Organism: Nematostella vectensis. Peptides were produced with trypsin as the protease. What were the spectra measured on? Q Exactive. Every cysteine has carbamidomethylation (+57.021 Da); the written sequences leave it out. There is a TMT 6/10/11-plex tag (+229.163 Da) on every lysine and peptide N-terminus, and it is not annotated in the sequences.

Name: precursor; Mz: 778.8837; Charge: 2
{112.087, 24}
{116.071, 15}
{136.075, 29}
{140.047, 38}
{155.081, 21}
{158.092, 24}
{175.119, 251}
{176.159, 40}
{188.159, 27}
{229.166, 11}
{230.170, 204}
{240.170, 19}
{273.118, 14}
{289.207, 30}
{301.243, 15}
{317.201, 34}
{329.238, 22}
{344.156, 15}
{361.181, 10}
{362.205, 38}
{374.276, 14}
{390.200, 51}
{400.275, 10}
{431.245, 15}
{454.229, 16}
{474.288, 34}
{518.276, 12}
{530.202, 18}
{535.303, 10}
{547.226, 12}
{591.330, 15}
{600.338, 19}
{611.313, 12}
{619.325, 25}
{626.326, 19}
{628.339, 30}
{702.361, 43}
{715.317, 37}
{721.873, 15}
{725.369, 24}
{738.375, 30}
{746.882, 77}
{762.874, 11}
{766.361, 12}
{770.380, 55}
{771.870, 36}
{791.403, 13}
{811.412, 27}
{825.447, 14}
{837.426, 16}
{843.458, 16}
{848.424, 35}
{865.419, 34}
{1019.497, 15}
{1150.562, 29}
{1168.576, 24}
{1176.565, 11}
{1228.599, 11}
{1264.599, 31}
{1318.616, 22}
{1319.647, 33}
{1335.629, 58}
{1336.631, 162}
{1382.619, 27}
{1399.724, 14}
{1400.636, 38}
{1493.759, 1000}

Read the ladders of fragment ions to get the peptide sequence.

The precursor has m/z 778.8837 and charge 2+, which gives a neutral mass of 1555.753 Da.

y ions, from the C-terminus, starting at water plus a proton (19.018):
y1 175.119: +156.101 = R
y? 361.181: +186.062 = a gap consistent with W, or A + D, or E + G
y? 628.339: +267.158 = a gap that this step does not resolve
y? 791.403: +163.064 = Y
Delta (MH+ - last y): 765.36 = a gap that this step does not resolve

b ladder, read from the N-terminal end, beginning with a proton (1.007):
b1 317.201: +316.194 = S with the terminal +229.16
b? 431.245: +114.044 = possibly N, or G + G
b? 518.276: +87.031 = S
b? 619.325: +101.049 = T
b? 766.361: +147.036 = M(+15.99)

Reading, N- to C-terminus: S[114.044 Da]STM(+15.99)Y[267.158 Da][186.062 Da]R (unresolved stretches are given as masses).

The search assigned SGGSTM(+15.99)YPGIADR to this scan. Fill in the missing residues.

GG accounts for the 114.044 gap (calc. 114.043).
PGI accounts for the 267.158 gap (calc. 267.158).
AD accounts for the 186.062 gap (calc. 186.064).
Its calculated mass is 1555.750 Da, and the precursor gives 1555.753.

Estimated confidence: secure
Labelled peaks: 175.119 is y1 | 361.181 is y3 | 628.339 is y6 | 791.403 is y7 | 317.201 is b1 | 431.245 is b3 | 518.276 is b4 | 619.325 is b5 | 766.361 is b6 | 158.092 is y1-NH3 | 273.118 is y2-NH3 | 344.156 is y3-NH3 | 611.313 is y6-NH3 | 1176.565 is y12-CH4SO | 702.361 is b6-CH4SO | 865.419 is b7-CH4SO | 1019.497 is b9-CH4SO | 289.207 is a1 | 591.330 is a5 | 746.882 is prec-CH4SO^2+ | 112.087 is R-NH3 immonium | 136.075 is Y immonium | 230.170 is intact tag